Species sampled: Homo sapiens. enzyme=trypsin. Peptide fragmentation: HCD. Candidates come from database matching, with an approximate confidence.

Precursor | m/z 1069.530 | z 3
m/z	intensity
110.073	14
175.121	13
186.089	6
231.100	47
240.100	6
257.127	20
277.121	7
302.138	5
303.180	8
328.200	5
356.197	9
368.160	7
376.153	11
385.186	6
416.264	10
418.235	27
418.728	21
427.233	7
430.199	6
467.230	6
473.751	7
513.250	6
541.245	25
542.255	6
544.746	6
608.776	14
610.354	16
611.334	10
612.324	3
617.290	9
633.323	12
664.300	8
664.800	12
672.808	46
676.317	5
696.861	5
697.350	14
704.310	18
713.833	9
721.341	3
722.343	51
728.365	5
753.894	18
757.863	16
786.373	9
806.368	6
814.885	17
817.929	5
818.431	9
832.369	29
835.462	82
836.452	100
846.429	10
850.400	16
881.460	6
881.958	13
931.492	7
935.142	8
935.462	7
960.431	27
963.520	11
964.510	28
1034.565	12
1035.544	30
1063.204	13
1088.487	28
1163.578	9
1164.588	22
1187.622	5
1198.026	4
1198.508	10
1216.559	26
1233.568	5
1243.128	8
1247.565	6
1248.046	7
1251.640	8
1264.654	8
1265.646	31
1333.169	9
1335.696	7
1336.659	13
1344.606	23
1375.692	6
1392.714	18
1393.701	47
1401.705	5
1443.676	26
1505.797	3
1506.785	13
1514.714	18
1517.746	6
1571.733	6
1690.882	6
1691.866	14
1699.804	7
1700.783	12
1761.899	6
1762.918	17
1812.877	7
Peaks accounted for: 175.12 is y1 | 303.18 is y2 | 416.26 is y3 | 610.35 is y5 | 835.46 is y7 | 418.24 is y7^2 | 964.51 is y8 | 1035.54 is y9 | 1164.59 is y10 | 1265.65 is y11 | 633.32 is y11^2 | 1336.66 is y12 | 1393.70 is y13 | 697.35 is y13^2 | 1506.79 is y14 | 753.89 is y14^2 | 817.93 is y16^2 | 1691.87 is y17 | 846.43 is y17^2 | 1762.92 is y18 | 881.96 is y18^2 | 931.49 is y19^2 | 1187.62 is y23^2 | 1251.64 is y24^2 | 1333.17 is y25^2 | 1401.71 is y26^2 | 818.43 is y7-17 | 1375.69 is y13-18 | 1243.13 is y24-17^2 | 1392.71 is y26-18^2 | 186.09 is int(AGG) | 257.13 is int(AGGA) | 302.14 is int(ATE) | 356.20 is int(QQV) | 385.19 is int(QQQ) | 427.23 is int(QQVA) | 513.25 is int(QQQQ) | 110.07 is imm(H)
ID: LYQHYQQQQQVAGGALGATEAQ(deam)PQGHLQR (fairly confident, 85%); or LYQHYQQQQQVAGGALGATEAQPQ(deam)GHLQR (doubtful, 10%)
The fragments leave the site open.
Modified residues: deamidation on Q22
Elemental formula: C138H212N44O45
Theoretical neutral mass: 3205.5653 Da
Bond coverage: 20 of 28
Protein match: Class A basic helix-loop-helix protein 15 (BHLHA15, Q7RTS1)
Species: Homo sapiens
Order taken from the database: L1-Q3, G14-A15, P23-Q24, G25-H26